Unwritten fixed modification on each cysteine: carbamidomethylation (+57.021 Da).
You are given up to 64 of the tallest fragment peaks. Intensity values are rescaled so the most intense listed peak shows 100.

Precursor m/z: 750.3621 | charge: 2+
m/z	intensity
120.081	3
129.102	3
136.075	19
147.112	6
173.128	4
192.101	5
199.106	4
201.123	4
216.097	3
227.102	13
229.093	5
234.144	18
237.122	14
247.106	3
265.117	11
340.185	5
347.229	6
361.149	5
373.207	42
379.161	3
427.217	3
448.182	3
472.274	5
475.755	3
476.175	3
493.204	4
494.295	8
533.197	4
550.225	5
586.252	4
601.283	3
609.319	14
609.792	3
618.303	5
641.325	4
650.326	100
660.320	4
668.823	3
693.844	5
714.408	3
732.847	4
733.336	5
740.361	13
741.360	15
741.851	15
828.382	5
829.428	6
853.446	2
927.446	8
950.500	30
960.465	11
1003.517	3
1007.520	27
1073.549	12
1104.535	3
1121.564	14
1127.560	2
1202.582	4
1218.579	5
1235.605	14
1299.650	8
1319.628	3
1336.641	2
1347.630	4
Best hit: YTNNGPLMDFISK
Est. probability: 99%
Not ruled out: none close
PTMs: none
Formula: C67H102N16O21S
Share of listed intensity explained: 53%
Cleavages seen: 12 of 12
Residues the ladder does not order: none
Peak labels: 147.11 is y1 | 234.14 is y2 | 347.23 is y3 | 494.30 is y4 | 609.32 is y5 | 740.36 is y6 | 853.45 is y7 | 950.50 is y8 | 475.76 is y8++ | 1007.52 is y9 | 1121.56 is y10 | 1235.61 is y11 | 618.30 is y11++ | 1336.64 is y12 | 668.82 is y12++ | 265.12 is b2 | 379.16 is b3 | 493.20 is b4 | 550.23 is b5 | 129.10 is y1-H2O | 1104.54 is y10-NH3 | 1218.58 is y11-NH3 | 609.79 is y11-NH3++ | 1319.63 is y12-NH3 | 660.32 is y12-NH3++ | 247.11 is b2-H2O | 361.15 is b3-H2O | 476.18 is b4-NH3 | 533.20 is b5-NH3 | 237.12 is a2 | 741.36 is precursor-H2O++ | 741.85 is precursor-NH3++ | 173.13 is internal IS-CO | 201.12 is internal IS | 216.10 is internal TN | 229.09 is internal NN | 120.08 is immonium F | 136.08 is immonium Y

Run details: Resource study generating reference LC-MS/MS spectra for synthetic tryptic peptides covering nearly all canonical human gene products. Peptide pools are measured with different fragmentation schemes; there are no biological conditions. Recorded for this sample: run type: standard. How were the ions fragmented? By HCD. Source: synthetic peptides.